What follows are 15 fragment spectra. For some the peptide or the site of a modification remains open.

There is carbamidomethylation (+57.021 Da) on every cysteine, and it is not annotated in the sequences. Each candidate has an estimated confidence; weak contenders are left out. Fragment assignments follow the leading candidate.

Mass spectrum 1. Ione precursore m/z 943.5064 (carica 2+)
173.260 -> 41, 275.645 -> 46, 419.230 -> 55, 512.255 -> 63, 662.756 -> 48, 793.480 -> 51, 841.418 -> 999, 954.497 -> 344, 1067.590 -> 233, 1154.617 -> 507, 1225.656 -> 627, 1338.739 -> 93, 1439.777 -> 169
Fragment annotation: 841.418 y8+, 954.497 y9+ +L, 1067.590 y10+ +L, 1154.617 y11+ +S, 1225.656 y12+ +A, 1338.739 y13+ +L, 1439.777 y14+ +T
Proposed sequence: TTMLTLASLLPNPEAASR [90%]
Modified residues: none

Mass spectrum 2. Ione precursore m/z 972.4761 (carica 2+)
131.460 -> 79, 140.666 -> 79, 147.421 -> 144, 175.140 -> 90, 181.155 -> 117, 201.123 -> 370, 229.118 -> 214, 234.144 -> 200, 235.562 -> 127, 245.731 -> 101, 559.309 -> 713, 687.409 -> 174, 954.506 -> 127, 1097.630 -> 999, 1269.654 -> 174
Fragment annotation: 234.144 y2+ +SK, 559.309 y5+ +PLD, 687.409 y6+ +K, 1097.630 y10+, 1269.654 y12+ +GD, 229.118 b2+ +DI, 201.123 a2+
Proposed sequence: DITSEEGDPLEAKPLDSK [90%]
Modified residues: none

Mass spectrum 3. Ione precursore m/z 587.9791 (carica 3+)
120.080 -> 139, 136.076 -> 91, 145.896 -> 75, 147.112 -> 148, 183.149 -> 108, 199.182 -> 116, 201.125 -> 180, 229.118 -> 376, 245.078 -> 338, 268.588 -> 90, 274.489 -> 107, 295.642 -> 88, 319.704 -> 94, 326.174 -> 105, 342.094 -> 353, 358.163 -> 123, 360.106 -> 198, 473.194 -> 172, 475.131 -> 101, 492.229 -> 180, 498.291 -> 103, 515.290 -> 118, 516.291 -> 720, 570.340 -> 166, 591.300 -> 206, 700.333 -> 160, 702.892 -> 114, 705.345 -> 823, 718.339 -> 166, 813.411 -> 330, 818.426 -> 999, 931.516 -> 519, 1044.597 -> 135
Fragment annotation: 147.112 y1+ +K, 492.229 y4+ +SEE, 591.300 y5+ +V, 705.345 y6+ +N, 818.426 y7+ +I, 931.516 y8+ +L, 1044.597 y9+ +L, 718.339 b7+, 473.194 b5-H2O+, 700.333 b7-H2O+, 813.411 b8-H2O+, 201.125 internal TV
Proposed sequence: QSSSTVQLLINVSEEK [90%]
Modified residues: none

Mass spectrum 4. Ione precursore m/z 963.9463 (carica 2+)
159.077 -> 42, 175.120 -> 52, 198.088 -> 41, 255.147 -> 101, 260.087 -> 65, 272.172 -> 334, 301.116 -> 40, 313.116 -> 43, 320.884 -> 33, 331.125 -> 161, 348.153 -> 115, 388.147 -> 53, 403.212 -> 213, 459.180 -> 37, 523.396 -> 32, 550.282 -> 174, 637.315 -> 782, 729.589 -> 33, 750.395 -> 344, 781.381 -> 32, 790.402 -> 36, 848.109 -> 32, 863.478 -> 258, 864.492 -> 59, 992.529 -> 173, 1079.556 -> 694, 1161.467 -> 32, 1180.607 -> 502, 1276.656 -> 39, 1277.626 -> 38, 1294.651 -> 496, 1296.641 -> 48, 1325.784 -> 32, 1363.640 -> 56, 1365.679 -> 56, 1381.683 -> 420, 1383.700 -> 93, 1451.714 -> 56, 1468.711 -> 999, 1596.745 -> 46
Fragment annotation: 175.120 y1+ +R, 272.172 y2+ +P, 403.212 y3+ +M, 550.282 y4+ +F, 637.315 y5+ +S, 750.395 y6+ +L, 863.478 y7+ +L, 992.529 y8+ +E, 1079.556 y9+ +S, 1180.607 y10+ +T, 1294.651 y11+ +N, 1381.683 y12+ +S, 1468.711 y13+ +S, 159.077 b2+ +AS, 331.125 b4+ +GD, 459.180 b5+ +Q, 255.147 y2-NH3+, 1277.626 y11-NH3+, 198.088 b3-H2O+, 313.116 b4-H2O+, 260.087 internal SGD, 301.116 internal GDQ, 388.147 internal SGDQ
Proposed sequence: ASGDQSSNTSELLSFMPR [99%]
Modified residues: none

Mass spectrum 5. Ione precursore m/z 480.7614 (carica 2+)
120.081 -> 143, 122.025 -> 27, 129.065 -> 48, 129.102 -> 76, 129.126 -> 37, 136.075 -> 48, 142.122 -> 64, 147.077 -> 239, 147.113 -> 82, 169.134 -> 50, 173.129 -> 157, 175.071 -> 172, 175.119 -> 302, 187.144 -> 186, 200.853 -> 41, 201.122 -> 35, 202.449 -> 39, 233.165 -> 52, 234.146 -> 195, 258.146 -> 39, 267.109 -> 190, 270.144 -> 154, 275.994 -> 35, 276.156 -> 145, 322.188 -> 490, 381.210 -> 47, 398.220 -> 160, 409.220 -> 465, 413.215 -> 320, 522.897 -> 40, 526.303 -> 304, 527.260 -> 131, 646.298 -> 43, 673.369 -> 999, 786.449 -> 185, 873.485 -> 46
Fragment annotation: 147.113 y1+ +K, 276.156 y2+ +E, 413.215 y3+ +H, 526.303 y4+ +I, 673.369 y5+ +F, 786.449 y6+ +I, 873.485 y7+ +S, 175.071 b2+ +SS, 129.102 y1-H2O+, 258.146 y2-H2O+, 270.144 b3-H2O+, 147.077 a2+, 173.129 internal SI-CO, 201.122 internal SI, 267.109 internal HE, 398.220 internal FIH, 527.260 internal FIHE, 120.081 Imm-F
Proposed sequence: SSIFIHEK [99%]
Modified residues: none

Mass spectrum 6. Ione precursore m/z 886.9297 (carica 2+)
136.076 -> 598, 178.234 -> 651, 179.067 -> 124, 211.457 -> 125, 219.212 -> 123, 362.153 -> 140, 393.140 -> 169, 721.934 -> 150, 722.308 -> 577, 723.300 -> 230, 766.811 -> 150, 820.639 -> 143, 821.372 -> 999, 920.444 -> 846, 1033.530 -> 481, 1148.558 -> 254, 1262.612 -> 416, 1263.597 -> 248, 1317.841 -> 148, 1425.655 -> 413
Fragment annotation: 722.308 y6+, 821.372 y7+ +V, 920.444 y8+ +V, 1033.530 y9+ +I, 1148.558 y10+ +D, 1425.655 y12+ +YN, 723.300 b6-NH3+, 393.140 internal YND, 136.076 Imm-Y
Proposed sequence: LAYYNDIVVGAVCCR [99%]
Modified residues: only the fixed ones

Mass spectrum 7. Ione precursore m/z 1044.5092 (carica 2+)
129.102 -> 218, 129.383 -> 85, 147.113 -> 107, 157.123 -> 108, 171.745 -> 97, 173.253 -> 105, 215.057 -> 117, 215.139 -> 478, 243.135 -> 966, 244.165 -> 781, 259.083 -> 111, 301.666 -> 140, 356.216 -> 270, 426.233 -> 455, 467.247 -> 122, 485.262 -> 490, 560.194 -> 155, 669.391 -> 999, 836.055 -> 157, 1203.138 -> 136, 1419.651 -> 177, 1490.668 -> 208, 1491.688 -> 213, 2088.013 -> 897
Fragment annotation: 147.113 y1+ +K, 244.165 y2+ +P, 669.391 y6+, 1490.668 y12+, 243.135 b2+ +EL, 356.216 b3+ +I, 485.262 b4+ +E, 129.102 y1-H2O+, 467.247 b4-H2O+, 215.139 a2+, 2088.013 precursor+, 426.233 internal PAKE, 560.194 internal FDCH
Proposed sequence: ELIEIFDCHFDPAKEPK [90%]
Modified residues: only the fixed ones

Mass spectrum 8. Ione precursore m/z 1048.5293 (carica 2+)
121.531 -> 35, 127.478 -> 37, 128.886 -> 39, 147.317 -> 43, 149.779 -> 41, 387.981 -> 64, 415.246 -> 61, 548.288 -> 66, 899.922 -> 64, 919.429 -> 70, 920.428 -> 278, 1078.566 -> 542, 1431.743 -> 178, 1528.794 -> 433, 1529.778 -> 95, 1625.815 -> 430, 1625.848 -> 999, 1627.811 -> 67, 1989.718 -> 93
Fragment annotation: 1078.566 y10+, 1431.743 y13+ +PQQ, 1528.794 y14+ +P, 1625.848 y15+ +P
Proposed sequence: GAENVPPPQQPPQPAPTNTR [60%]; or other [40%]

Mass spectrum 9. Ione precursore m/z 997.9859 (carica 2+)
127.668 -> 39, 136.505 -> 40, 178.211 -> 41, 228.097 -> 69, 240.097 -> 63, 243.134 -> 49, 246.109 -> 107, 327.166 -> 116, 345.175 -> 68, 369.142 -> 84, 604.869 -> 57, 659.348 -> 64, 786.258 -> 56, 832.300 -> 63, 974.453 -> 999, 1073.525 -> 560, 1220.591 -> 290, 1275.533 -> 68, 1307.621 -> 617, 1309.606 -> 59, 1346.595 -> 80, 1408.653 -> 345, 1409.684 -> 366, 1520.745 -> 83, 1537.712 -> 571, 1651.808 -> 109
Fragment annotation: 659.348 y6+, 974.453 y9+ +GEE, 1073.525 y10+ +V, 1220.591 y11+ +F, 1307.621 y12+ +S, 1408.653 y13+ +T, 1537.712 y14+ +E, 246.109 b3+ +TGS, 345.175 b4+ +V, 228.097 b3-H2O+, 327.166 b4-H2O+, 243.134 internal LE
Proposed sequence: TGSVLETSFVGEEEGAQVR [99%]
Modified residues: none

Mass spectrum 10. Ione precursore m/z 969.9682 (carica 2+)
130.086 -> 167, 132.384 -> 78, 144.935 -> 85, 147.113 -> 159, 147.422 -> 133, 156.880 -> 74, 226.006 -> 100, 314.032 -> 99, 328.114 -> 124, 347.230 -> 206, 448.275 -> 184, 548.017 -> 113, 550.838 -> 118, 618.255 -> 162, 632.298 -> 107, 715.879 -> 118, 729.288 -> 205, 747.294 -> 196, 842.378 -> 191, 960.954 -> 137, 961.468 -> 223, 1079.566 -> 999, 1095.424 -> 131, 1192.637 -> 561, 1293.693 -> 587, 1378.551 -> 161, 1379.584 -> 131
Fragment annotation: 147.113 y1+ +K, 347.230 y3+ +TV, 448.275 y4+ +T, 1079.566 y10+, 1192.637 y11+ +I, 1293.693 y12+ +T, 715.879 y13++ +H, 747.294 b6+, 130.086 y1-NH3+, 328.114 b3-H2O+, 729.288 b6-H2O+, 842.378 b7-H2O+, 960.954 precursor-H2O++
Proposed sequence: EESYHTISETSNITTVK [99%]
Modified residues: none

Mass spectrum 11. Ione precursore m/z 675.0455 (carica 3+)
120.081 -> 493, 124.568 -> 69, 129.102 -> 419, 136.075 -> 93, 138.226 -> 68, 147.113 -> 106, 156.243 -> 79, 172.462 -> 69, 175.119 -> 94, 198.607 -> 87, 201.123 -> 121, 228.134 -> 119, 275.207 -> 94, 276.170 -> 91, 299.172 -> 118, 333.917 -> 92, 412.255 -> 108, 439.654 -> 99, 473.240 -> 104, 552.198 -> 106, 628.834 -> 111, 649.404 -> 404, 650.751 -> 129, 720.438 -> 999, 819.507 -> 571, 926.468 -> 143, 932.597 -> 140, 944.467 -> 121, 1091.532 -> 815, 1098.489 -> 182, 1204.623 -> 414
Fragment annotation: 147.113 y1+ +K, 275.207 y2+ +K, 649.404 y6+, 720.438 y7+ +A, 819.507 y8+ +V, 932.597 y9+ +L, 944.467 b10+, 1091.532 b11+ +F, 1204.623 b12+ +L, 129.102 y1-H2O+, 228.134 internal VAG, 276.170 internal FK, 299.172 internal GGAL, 120.081 Imm-F
Proposed sequence: KVSGGALEDSFLVAGVAFKK [90%]
Modified residues: none

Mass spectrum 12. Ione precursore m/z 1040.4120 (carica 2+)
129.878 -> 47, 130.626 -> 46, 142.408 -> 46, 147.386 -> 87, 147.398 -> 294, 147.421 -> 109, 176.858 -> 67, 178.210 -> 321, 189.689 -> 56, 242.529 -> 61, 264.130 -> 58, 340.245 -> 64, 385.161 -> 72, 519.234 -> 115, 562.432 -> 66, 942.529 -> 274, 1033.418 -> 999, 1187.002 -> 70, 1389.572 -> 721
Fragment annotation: 519.234 y4+, 1033.418 y8+, 1389.572 y11+ +PCV, 385.161 b3-NH3+
Proposed sequence: QLCCEPCVPCQEPCSR [60%]; or other [40%]

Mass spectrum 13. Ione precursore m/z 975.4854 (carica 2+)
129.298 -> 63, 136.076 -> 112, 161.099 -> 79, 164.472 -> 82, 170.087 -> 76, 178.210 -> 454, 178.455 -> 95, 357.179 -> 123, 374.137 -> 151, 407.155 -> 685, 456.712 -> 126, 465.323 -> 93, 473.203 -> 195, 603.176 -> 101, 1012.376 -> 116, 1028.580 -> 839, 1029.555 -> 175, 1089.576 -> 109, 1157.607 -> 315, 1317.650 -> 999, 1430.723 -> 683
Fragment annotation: 1028.580 y9+, 1157.607 y10+ +E, 1317.650 y11+ +C, 1430.723 y12+ +I, 407.155 b3+ +YDQ, 136.076 Imm-Y
Proposed sequence: YDQIICEPTSNLVIER [90%]
Modified residues: only the fixed ones

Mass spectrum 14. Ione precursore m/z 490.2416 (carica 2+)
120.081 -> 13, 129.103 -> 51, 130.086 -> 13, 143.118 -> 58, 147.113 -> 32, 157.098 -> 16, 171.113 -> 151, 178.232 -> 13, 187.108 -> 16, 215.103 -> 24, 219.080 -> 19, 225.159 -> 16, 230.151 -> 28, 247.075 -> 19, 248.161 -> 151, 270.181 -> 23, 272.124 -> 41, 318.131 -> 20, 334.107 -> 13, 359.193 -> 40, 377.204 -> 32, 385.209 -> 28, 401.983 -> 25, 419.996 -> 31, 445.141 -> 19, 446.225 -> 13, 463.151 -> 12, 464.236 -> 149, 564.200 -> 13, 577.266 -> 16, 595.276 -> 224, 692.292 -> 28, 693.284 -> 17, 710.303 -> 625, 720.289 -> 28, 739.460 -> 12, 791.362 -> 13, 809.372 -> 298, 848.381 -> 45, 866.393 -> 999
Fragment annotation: 147.113 y1+ +K, 248.161 y2+ +T, 377.204 y3+ +E, 464.236 y4+ +S, 595.276 y5+ +M, 710.303 y6+ +D, 809.372 y7+ +V, 866.393 y8+ +G, 171.113 b2+ +LG, 270.181 b3+ +V, 385.209 b4+ +D, 129.103 y1-H2O+, 130.086 y1-NH3+, 230.151 y2-H2O+, 359.193 y3-H2O+, 446.225 y4-H2O+, 577.266 y5-H2O+, 692.292 y6-H2O+, 791.362 y7-H2O+, 848.381 y8-H2O+, 143.118 a2+, 157.098 internal GV, 187.108 internal VD-CO, 215.103 internal VD, 219.080 internal MS, 247.075 internal DM, 272.124 internal GVD, 318.131 internal SET, 334.107 internal DMS, 463.151 internal DMSE
Proposed sequence: LGVDMSETK [99%]
Modified residues: none

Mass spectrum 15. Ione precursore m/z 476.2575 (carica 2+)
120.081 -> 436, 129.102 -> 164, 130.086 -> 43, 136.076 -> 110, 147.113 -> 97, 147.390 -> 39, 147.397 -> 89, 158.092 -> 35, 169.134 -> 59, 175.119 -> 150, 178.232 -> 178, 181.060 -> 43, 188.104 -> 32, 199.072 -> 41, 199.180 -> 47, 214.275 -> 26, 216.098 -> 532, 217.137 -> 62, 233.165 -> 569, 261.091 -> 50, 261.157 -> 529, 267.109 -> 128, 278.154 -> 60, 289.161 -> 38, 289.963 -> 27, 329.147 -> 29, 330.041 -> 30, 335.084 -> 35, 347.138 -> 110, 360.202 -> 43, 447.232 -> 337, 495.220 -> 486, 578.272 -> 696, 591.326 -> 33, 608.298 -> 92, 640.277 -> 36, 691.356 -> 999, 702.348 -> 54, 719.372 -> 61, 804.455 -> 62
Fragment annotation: 175.119 y1+ +R, 289.161 y3+ +GG, 360.202 y4+ +A, 447.232 y5+ +S, 578.272 y6+ +M, 691.356 y7+ +I, 804.455 y8+ +L, 261.157 b2+ +FL, 158.092 y1-NH3+, 233.165 a2+, 216.098 internal SAG, 347.138 internal MSAG, 120.081 Imm-F
Proposed sequence: FLIMSAGGR [99%]
Modified residues: none

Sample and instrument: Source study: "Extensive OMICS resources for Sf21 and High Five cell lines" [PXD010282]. Species listed for the study: Spodoptera frugiperda and Trichoplusia ni. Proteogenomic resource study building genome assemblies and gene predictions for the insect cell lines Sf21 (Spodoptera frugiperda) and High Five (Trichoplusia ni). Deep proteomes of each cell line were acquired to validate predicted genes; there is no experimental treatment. The protease used was trypsin. The peak lists were processed by MaxQuant, which moves fragments of known charge to their 1+ m/z.